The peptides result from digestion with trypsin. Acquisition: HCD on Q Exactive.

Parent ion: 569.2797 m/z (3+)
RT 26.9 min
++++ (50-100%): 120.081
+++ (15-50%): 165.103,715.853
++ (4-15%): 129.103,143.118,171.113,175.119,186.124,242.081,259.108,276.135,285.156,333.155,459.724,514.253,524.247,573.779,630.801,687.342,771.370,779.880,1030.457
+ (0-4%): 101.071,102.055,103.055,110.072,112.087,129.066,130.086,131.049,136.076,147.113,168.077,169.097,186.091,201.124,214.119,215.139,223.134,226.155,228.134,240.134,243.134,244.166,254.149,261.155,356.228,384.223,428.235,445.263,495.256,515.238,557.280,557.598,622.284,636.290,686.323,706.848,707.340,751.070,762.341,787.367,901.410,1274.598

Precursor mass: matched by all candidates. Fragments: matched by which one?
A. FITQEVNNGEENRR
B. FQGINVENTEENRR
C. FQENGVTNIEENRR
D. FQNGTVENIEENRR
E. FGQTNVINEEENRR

Result: B, FQGINVENTEENRR. Matches among the b and y ions: 5 for A, 12 for B, 6 for C, 6 for D and 6 for E.

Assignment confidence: 99%
Peaks accounted for: 175.119 = y1 | 445.263 = y3 | 223.134 = y3 2+ | 459.724 = y7 2+ | 524.247 = y8 2+ | 573.779 = y9 2+ | 630.801 = y10 2+ | 687.342 = y11 2+ | 715.853 = y12 2+ | 779.880 = y13 2+ | 276.135 = b2 | 333.155 = b3 | 557.280 = y4-NH3 | 686.323 = y5-NH3 | 787.367 = y6-NH3 | 901.410 = y7-NH3 | 1030.457 = y8-NH3 | 515.238 = y8-H2O 2+ | 622.284 = y10-NH3 2+ | 706.848 = y12-H2O 2+ | 707.340 = y12-NH3 2+ | 259.108 = b2-NH3 | 771.370 = b7-NH3 | 143.118 = internal GI-CO | 171.113 = internal GI | 186.124 = internal NV-CO | 214.119 = internal NV | 228.134 = internal IN | 285.156 = internal GIN | 384.223 = internal GINV | 101.071 = Imm-Q | 102.055 = Imm-E | 112.087 = Imm-R-NH3 | 120.081 = Imm-F